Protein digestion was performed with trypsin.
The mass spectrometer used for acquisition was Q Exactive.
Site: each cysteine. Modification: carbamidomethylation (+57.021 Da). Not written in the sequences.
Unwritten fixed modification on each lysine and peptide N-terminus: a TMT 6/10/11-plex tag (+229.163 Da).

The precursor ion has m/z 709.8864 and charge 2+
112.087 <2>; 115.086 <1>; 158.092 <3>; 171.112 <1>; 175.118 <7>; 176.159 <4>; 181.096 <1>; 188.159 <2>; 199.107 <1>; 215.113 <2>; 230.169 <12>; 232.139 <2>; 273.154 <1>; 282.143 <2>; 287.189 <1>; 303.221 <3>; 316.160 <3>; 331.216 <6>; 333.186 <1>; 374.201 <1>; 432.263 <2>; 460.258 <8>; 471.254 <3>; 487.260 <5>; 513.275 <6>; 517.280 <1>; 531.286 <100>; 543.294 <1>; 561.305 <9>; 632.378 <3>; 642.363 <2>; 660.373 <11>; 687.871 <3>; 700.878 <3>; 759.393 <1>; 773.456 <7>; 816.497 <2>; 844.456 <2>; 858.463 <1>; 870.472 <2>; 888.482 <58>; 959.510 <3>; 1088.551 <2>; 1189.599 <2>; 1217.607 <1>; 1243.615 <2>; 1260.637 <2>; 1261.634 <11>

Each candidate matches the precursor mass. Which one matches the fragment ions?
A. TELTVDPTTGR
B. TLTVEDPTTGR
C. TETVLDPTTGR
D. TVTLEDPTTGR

Which one? C, TETVLDPTTGR. Matching b and y ions: 10 for A, 8 for B, 14 for C and 8 for D.

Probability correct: 0.99
Matched peaks: imm(R-17) (112.087), y1-17 (158.092), int PT-28 (171.112), y1 (175.118), int PT-18 (181.096), int PT (199.107), y2-17 (215.113), tag ion (230.169), y2 (232.139), a1 (303.221), y3-17 (316.160), b1 (331.216), y3 (333.186), a2 (432.263), b2 (460.258), y9-18^2 (471.254), y5-18 (513.275), y5 (531.286), b3-18 (543.294), b3 (561.305), a4 (632.378), b4-18 (642.363), b4 (660.373), p-18^2 (700.878), y7 (759.393), b5 (773.456), y8 (858.463), b6-18 (870.472), b6 (888.482), y9 (959.510), y10 (1088.551)